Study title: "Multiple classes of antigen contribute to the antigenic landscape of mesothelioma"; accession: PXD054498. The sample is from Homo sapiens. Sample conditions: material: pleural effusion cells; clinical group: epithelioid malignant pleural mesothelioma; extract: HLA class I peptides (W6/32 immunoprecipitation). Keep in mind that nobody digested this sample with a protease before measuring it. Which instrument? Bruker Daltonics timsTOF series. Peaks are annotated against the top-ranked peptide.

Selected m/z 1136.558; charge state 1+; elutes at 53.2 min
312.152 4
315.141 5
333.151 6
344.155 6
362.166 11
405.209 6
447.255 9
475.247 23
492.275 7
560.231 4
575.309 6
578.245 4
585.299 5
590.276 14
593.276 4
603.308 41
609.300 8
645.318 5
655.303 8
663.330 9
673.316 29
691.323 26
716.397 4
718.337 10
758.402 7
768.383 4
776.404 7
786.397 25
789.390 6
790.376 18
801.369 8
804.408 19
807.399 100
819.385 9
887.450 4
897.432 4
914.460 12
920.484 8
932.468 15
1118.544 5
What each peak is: y2 at 333.151; y4 at 609.300; y6 at 807.399; y7 at 920.484; b6 at 691.323; b7 at 804.408; b8 at 932.468; y2-H2O at 315.141; y6-H2O at 789.390; y6-NH3 at 790.376; b6-H2O at 673.316; b7-H2O at 786.397; b8-H2O at 914.460; a6 at 663.330; a7 at 776.404; precursor-H2O at 1118.544; PTY-H2O internal at 344.155; PTY internal at 362.166; YLQ internal at 405.209; IPTY internal at 475.247; PTYLQ internal at 603.308
Peptide call: DTIPTYLQW
Match confidence: 99%
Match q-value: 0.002; From protein: ATP-binding cassette sub-family G member 1 (ABCG1, P45844); Protein positions: 587-595; Taxon: Homo sapiens; Measured neutral mass: 1135.551 Da